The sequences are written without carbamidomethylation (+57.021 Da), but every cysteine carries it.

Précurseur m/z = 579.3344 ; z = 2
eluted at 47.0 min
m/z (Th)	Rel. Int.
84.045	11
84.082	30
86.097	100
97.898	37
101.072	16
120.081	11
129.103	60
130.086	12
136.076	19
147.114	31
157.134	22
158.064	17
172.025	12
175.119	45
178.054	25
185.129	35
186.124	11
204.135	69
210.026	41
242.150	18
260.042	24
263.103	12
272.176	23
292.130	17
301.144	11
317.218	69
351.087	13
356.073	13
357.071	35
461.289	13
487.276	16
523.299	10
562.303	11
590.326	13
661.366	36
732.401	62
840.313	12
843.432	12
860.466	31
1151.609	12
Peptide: LALQAAESAKR
Match probability: 0.99
Modified residues: none | Chemical formula: C49H88N16O16 | Theoretical neutral mass: 1156.6564 Da | Precursor error: -1.9 ppm | Explained intensity: 42% | Backbone bonds with an ion: 7 of 10 | Neutral mass: 1156.654 Da
Ions assigned: 86.097 immonium L/I; 732.401 y7; 175.119 y1; 661.366 y6; 185.129 b2; 860.466 y8; 84.082 immonium K-NH3; 157.134 a2; 101.072 immonium Q; 487.276 y9^2+; 590.326 y5; 461.289 y4; 843.432 y8-NH3; 84.045 immonium E-H2O

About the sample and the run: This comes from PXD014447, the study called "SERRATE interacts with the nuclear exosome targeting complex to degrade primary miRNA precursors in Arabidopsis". The specimen is from Arabidopsis thaliana. Proteins were digested with trypsin. What were the spectra measured on? Q Exactive.